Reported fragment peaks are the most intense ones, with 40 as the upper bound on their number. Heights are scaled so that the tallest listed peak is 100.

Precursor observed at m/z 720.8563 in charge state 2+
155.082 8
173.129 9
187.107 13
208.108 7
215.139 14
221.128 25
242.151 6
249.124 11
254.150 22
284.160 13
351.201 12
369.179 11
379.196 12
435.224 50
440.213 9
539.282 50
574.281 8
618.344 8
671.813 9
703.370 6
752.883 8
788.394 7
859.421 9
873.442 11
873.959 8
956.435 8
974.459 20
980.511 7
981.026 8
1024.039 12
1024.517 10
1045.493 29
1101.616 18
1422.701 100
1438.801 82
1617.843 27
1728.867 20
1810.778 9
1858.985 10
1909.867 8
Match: QPAVADADADLQAR
Est. probability: 0.90
Modified residues: none | Monoisotopic mass: 1439.7005 Da | Share of listed intensity explained: 13% | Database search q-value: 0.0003 | Protein match: Charged multivesicular body protein 2a (NEMVEDRAFT_v1g236739, A7RY62) | Stretches of unproven order: Q1-V4, D8-R14
Fragment ions: 208.11 = b2-H2O, 379.20 = b4-NH3, 788.39 = y7, 859.42 = y8, 956.44 = y9-H2O, 974.46 = y9, 1045.49 = y10

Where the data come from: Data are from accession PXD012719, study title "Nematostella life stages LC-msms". Origin (species): Nematostella vectensis. Enzyme used for proteolysis: trypsin. Tandem mass spectra were obtained on Q Exactive. Charge deconvolution was applied to those fragments whose charge was readable.